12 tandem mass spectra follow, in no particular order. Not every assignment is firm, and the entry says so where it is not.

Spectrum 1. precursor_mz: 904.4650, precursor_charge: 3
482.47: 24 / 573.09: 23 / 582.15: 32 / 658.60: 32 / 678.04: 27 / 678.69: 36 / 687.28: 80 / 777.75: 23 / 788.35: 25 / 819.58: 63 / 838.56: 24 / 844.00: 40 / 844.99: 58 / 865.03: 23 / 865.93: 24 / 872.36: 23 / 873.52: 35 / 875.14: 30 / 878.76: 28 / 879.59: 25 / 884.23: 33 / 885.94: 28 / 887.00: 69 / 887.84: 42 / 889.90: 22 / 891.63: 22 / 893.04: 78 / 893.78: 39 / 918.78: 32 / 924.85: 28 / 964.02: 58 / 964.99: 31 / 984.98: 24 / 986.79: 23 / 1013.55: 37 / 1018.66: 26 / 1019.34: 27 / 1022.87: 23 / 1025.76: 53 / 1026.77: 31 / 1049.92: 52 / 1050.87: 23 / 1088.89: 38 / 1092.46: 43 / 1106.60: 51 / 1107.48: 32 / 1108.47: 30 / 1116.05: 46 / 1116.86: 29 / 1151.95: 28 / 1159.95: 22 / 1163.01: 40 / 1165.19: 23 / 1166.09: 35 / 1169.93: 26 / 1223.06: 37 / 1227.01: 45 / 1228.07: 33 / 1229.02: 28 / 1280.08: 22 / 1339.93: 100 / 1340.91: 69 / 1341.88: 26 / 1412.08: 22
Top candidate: GPLDNW(kyn)VTHLSDPLHTTIIDTFSK, 60%
Peak annotations: y4 at 482.47 | y8 at 924.85 | y9 at 1025.76 | y10 at 1163.01 | y10^2+ at 582.15 | y12^2+ at 687.28 | y14^2+ at 788.35 | y20^2+ at 1165.19 | y21^2+ at 1223.06 | b12 at 1339.93 | b15^2+ at 844.00 | b20^2+ at 1116.05 | y12-H2O^2+ at 678.04 | y9 isotope at 1026.77 | b12 isotope at 1340.91

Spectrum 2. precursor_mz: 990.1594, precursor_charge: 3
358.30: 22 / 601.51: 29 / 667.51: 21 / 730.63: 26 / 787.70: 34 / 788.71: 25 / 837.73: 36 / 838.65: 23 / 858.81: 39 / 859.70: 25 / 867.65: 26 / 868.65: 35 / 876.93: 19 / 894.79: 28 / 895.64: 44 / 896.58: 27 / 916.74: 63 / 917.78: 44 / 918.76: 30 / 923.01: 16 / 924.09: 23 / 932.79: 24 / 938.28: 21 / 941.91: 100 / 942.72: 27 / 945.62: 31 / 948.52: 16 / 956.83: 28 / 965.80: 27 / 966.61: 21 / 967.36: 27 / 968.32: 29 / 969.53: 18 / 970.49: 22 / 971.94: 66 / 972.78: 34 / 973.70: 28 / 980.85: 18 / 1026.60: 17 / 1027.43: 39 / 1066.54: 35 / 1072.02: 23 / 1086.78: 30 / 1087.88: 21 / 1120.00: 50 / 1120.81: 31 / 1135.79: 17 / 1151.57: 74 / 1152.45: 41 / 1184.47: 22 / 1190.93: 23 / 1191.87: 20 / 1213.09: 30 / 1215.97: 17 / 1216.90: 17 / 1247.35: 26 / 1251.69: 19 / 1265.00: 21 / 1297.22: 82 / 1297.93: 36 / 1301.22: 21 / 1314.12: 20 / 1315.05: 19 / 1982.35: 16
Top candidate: AGFYDIGIGAGLESMTAN(deam)LVAWEGSVNPK, 90%
Cleavages seen: 12 of 28
Peak annotations: y3 at 358.30 | y6 at 601.51 | y7 at 730.63 | y8 at 916.74 | y10 at 1086.78 | y21^2+ at 1066.54 | y23^2+ at 1151.57 | b6 at 667.51 | b8 at 837.73 | b9 at 894.79 | b12 at 1135.79 | b13 at 1265.00 | b19^2+ at 941.91 | b20 at 1982.35 | b21^2+ at 1027.43 | b22^2+ at 1120.00 | b24^2+ at 1213.09 | b26-H2O^2+ at 1297.22 | b8 isotope at 838.65 | y10 isotope at 1087.88

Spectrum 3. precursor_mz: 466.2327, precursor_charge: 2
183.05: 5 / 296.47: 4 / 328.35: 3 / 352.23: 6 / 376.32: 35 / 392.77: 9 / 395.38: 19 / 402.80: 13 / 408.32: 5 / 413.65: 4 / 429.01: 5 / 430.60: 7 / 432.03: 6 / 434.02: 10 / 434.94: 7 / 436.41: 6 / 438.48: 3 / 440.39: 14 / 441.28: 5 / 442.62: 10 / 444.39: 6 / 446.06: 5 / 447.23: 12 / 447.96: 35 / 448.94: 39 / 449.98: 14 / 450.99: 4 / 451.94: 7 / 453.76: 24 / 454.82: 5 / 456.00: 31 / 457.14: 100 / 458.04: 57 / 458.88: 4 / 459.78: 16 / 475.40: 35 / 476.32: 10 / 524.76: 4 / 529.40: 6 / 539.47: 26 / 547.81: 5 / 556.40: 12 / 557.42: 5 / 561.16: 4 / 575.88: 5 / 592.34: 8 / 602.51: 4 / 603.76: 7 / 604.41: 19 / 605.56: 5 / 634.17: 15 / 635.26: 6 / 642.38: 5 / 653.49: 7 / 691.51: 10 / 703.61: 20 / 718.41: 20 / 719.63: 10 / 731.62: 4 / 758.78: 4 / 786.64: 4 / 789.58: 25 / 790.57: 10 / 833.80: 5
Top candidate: AAANEVSNR, 99%
Cleavages seen: 5 of 8
Specificity: one end was not made by the enzyme
Peak annotations: y3 at 376.32 | y4 at 475.40 | y5 at 604.41 | y6 at 718.41 | y7 at 789.58 | y7^2+ at 395.38 | b4 at 328.35 | b6 at 556.40 | prec-H2O^2+ at 457.14 | y4 isotope at 476.32 | b6 isotope at 557.42 | y5 isotope at 605.56 | y7 isotope at 790.57

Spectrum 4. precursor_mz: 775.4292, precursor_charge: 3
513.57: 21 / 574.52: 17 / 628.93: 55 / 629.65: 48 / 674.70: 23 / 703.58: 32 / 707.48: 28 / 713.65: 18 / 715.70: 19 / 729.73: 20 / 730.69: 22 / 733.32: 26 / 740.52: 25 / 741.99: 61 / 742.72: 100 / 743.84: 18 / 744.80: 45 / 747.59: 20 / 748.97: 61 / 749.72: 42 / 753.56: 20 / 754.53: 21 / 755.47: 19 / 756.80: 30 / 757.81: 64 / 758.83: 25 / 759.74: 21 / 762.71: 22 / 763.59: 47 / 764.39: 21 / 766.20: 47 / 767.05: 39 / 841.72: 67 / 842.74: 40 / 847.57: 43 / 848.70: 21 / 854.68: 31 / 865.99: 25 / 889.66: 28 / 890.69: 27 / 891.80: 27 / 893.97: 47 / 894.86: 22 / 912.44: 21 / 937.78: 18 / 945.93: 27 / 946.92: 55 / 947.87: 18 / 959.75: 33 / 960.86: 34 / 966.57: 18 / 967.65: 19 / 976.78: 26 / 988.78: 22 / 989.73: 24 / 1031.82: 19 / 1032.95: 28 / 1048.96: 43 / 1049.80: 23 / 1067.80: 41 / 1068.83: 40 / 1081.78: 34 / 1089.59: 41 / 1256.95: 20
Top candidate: RFQPVNVPEPTVDETIQILK with an M+1 precursor, 80%; alternatively RFQPVN(deam)VPEPTVDETIQILK, 10%; alternatively RFQ(deam)PVNVPEPTVDETIQILK, 5%
Deamidation and a 13C precursor both add about 1 Da.
Peak annotations (first sequence): y6 at 715.70 | y8 at 959.75 | y11 at 1256.95 | y11^2+ at 628.93 | y13^2+ at 741.99 | y17^2+ at 946.92 | b7 at 841.72 | b9 at 1067.80 | b13^2+ at 740.52 | b16^2+ at 912.44 | b18^2+ at 1032.95 | b7 isotope at 842.74

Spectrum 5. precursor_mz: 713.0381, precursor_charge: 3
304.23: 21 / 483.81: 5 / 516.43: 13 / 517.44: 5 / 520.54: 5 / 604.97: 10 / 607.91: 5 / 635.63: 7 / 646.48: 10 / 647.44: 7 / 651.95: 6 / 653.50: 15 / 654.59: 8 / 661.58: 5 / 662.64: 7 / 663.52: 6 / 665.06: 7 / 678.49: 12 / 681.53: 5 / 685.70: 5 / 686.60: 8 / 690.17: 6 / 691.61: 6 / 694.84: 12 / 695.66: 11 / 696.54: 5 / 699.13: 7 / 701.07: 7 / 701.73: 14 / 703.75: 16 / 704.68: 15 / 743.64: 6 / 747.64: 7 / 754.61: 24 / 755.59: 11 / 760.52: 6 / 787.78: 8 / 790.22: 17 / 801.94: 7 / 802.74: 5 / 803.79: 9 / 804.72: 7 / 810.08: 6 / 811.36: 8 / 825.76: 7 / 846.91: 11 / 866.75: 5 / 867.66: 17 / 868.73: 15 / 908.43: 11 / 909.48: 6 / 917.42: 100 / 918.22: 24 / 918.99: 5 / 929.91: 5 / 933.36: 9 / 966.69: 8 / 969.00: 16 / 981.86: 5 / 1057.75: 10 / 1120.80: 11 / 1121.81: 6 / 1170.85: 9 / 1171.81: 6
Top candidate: SIDELKEN(deam)GAIVLTHPDER, 75%; alternatively SIDELKENGAIVLTHPDER with an M+1 precursor, 15%
Deamidation and a 13C precursor both add about 1 Da.
Peak annotations (first sequence): y2 at 304.23 | y4 at 516.43 | y5 at 653.50 | y6 at 754.61 | y7 at 867.66 | y8 at 966.69 | y17^2+ at 969.00 | b6 at 686.60 | b17^2+ at 917.42 | y4 isotope at 517.44 | y5 isotope at 654.59 | y6 isotope at 755.59

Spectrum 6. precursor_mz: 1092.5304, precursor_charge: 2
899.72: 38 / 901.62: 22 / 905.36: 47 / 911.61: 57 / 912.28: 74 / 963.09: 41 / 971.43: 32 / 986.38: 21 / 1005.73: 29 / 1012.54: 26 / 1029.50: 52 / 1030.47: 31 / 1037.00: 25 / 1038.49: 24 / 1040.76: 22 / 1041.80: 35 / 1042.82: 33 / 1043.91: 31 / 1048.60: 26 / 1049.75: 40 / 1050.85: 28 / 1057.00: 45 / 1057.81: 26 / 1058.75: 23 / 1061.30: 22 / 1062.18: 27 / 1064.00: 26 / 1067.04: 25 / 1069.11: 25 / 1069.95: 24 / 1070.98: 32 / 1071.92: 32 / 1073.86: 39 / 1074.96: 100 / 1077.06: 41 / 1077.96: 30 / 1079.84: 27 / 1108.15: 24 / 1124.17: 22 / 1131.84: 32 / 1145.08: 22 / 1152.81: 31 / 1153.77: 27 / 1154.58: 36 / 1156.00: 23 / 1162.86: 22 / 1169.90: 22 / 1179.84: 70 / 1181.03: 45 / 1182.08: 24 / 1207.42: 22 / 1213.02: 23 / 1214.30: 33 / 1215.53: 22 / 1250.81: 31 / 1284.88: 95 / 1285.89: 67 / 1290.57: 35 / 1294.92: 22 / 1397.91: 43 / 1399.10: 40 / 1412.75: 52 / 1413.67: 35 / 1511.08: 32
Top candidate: SGVNEDALIDQNEYVELFK with an M+1 precursor, 55%
Peak annotations: y8 at 1041.80 | y9 at 1169.90 | y10 at 1284.88 | y11 at 1397.91 | y12 at 1511.08 | b9 at 899.72 | y10 isotope at 1285.89 | y11 isotope at 1399.10

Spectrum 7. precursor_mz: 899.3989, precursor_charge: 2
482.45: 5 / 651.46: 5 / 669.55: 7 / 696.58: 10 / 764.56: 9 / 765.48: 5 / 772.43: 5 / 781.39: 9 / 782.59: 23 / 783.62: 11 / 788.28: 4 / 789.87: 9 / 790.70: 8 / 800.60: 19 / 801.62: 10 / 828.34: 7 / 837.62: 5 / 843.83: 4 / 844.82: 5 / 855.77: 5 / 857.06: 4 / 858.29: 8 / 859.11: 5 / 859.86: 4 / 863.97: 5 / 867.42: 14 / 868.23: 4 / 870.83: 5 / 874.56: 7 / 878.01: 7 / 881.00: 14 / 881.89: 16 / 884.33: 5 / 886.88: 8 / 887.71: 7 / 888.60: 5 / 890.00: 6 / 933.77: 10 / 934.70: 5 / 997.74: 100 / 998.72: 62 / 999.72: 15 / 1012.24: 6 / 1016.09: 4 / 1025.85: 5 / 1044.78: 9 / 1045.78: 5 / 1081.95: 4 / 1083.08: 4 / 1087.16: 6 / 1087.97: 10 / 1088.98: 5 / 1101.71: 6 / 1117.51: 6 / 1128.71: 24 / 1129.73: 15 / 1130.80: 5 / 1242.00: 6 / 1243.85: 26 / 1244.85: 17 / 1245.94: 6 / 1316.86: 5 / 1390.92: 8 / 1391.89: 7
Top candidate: FATSFDMPGFDVTSM(ox)K with an M+1 precursor, 98%
Cleavages seen: 6 of 15
From protein: Serine hydroxymethyltransferase (SELMODRAFT_270660, D8RA85)
Peak annotations: y4 at 482.45 | y6 at 696.58 | y9 at 997.74 | y10 at 1128.71 | y11 at 1243.85 | y12 at 1390.92 | b6 at 669.55 | b7 at 800.60 | b10 at 1101.71 | b6-H2O at 651.46 | b7-H2O at 782.59 | b7-H2O isotope at 783.62 | b7 isotope at 801.62 | y9 isotope at 998.72 | y10 isotope at 1129.73 | y11 isotope at 1244.85 | y12 isotope at 1391.89

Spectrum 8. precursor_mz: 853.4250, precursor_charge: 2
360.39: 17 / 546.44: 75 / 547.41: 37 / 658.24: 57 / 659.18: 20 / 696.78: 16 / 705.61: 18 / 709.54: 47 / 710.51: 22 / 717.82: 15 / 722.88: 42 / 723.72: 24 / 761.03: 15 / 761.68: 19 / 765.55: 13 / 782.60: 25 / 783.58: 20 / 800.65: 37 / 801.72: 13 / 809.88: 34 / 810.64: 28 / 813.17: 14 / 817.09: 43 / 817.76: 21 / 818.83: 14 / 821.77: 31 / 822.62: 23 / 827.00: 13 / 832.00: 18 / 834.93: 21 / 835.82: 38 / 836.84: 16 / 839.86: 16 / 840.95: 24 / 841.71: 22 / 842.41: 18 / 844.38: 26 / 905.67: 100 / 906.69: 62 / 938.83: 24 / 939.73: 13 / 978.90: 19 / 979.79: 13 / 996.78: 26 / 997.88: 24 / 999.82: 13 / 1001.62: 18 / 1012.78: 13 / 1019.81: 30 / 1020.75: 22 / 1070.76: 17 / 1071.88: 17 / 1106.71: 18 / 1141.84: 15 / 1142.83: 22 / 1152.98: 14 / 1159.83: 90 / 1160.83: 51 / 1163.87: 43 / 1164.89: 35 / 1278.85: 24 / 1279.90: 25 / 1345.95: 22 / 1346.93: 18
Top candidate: AIELDGSNPVYWANR with an M+1 precursor, 99%
Cleavages seen: 10 of 14
From protein: Serine/threonine-protein phosphatase 5 (PP5-1, D8STJ8)
Peak annotations: y3 at 360.39 | y4 at 546.44 | y5 at 709.54 | y7 at 905.67 | y8 at 1019.81 | y9 at 1106.71 | y10 at 1163.87 | y11 at 1278.85 | y12^2+ at 696.78 | y14^2+ at 817.76 | b8 at 800.65 | b10 at 996.78 | b11 at 1159.83 | b12 at 1345.95 | b8-H2O at 782.60 | b11-H2O at 1141.84 | b11-NH3 at 1142.83 | prec-H2O^2+ at 844.38 | y5 isotope at 710.51 | b8 isotope at 801.72 | y7 isotope at 906.69 | y8 isotope at 1020.75 | b11 isotope at 1160.83 | y10 isotope at 1164.89 | b12 isotope at 1346.93

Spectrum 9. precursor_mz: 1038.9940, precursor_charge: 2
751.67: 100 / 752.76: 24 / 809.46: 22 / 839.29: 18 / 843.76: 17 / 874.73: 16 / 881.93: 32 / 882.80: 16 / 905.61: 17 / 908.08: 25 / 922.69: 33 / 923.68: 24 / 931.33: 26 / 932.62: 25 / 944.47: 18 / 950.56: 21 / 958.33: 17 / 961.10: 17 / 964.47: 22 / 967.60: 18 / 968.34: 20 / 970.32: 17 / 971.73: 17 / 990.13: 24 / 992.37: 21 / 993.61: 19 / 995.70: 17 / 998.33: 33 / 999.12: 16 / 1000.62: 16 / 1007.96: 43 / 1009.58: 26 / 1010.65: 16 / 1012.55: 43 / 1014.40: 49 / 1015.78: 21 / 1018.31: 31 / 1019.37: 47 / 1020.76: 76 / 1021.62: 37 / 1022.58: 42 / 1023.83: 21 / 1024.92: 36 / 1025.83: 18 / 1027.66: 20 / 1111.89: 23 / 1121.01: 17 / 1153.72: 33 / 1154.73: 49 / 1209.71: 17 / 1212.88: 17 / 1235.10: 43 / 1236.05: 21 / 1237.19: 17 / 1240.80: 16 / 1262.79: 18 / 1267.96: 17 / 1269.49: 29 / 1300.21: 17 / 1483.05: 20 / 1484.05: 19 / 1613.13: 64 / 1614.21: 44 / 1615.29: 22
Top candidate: DVHELSQISTNSSYFYGK with an M+2 precursor, 25%
Peak annotations: y10 at 1153.72 | y16^2+ at 931.33 | b7 at 809.46 | b8 at 922.69 | b9 at 1009.58 | b8-NH3 at 905.61 | b8 isotope at 923.68 | b9 isotope at 1010.65

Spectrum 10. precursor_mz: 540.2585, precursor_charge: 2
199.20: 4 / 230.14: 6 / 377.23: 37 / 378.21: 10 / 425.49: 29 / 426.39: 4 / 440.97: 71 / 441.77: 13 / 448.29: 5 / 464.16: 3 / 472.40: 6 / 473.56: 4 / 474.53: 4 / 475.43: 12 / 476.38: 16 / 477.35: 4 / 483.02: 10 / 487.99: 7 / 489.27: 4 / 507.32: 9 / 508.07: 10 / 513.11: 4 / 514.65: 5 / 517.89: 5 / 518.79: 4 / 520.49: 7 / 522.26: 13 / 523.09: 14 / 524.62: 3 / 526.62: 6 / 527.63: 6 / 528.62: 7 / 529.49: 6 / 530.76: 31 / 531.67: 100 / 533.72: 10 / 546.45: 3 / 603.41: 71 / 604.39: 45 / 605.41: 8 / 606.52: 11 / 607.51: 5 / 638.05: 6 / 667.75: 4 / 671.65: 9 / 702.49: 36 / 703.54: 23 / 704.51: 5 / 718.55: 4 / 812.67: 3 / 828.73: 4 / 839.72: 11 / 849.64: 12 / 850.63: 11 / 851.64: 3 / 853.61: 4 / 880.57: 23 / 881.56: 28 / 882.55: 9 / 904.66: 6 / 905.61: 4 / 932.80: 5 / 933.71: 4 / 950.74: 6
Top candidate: NDFVGAYHR with an M+1 precursor, 99%
Cleavages seen: 7 of 8
Peak annotations: y3 at 475.43 | y4 at 546.45 | y5 at 603.41 | y6 at 702.49 | y7 at 849.64 | y7^2+ at 425.49 | y8^2+ at 483.02 | b2 at 230.14 | b3 at 377.23 | b4 at 476.38 | b8 at 904.66 | prec-H2O^2+ at 530.76 | b3 isotope at 378.21 | b4 isotope at 477.35 | b8 isotope at 905.61

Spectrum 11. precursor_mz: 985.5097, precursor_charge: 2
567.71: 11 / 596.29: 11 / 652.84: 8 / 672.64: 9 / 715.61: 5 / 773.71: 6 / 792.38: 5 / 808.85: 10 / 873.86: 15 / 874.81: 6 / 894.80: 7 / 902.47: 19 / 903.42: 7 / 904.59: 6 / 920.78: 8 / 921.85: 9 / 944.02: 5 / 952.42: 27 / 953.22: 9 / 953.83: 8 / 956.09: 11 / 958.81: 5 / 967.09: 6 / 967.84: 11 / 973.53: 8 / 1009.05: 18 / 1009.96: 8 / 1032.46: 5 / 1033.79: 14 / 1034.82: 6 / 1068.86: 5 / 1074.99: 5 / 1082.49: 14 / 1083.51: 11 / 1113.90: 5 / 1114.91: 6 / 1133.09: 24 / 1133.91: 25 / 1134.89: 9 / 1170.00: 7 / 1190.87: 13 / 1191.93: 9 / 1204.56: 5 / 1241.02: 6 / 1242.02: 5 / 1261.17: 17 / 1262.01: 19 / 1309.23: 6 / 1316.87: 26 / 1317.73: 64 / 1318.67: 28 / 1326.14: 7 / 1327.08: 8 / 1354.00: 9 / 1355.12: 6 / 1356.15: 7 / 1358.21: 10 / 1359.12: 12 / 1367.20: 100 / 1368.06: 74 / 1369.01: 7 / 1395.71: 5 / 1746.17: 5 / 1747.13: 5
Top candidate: YHTDVLATFIATAM(ox)SIAK with an M+1 precursor, 65%
Peak annotations: a11 at 1204.56

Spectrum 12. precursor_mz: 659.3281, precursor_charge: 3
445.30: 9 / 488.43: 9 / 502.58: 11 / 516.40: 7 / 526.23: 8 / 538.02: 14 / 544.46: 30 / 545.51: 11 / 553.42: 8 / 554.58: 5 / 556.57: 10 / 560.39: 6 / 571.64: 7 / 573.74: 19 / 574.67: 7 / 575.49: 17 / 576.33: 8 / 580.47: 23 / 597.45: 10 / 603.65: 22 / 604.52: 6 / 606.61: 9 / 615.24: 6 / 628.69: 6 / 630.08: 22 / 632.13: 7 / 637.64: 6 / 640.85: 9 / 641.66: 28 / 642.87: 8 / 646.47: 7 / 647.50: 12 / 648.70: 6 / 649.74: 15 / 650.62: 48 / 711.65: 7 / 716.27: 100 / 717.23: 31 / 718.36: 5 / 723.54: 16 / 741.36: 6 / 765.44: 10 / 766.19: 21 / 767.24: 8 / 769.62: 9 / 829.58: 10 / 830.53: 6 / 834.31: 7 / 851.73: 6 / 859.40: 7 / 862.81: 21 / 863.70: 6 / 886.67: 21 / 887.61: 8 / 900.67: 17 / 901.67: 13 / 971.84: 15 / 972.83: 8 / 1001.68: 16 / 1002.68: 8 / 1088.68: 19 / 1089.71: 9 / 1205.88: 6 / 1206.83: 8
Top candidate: SYGHVPQPHAAIYYSQR with an M+2 precursor, 95%
Cleavages seen: 10 of 16
Peak annotations: y4 at 553.42 | y6 at 829.58 | y7 at 900.67 | y8 at 971.84 | y10 at 1205.88 | y10^2+ at 603.65 | y13^2+ at 765.44 | y14^2+ at 834.31 | y14^3+ at 556.57 | y15^2+ at 862.81 | b4 at 445.30 | b5 at 544.46 | b6 at 641.66 | b7 at 769.62 | b9^2+ at 502.58 | b10^2+ at 538.02 | b11^2+ at 573.74 | b13^2+ at 711.65 | b12^2+ or y16^3+ at 630.08 | y12^2+ or y5 at 716.27 | b5 isotope at 545.51 | y6 isotope at 830.53 | y8 isotope at 972.83

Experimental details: Organism of origin: Selaginella moellendorffii. The enzyme used for digestion was trypsin. The instrument used was Orbitrap Fusion Lumos. Expect fragment mass errors of up to 0.5 m/z.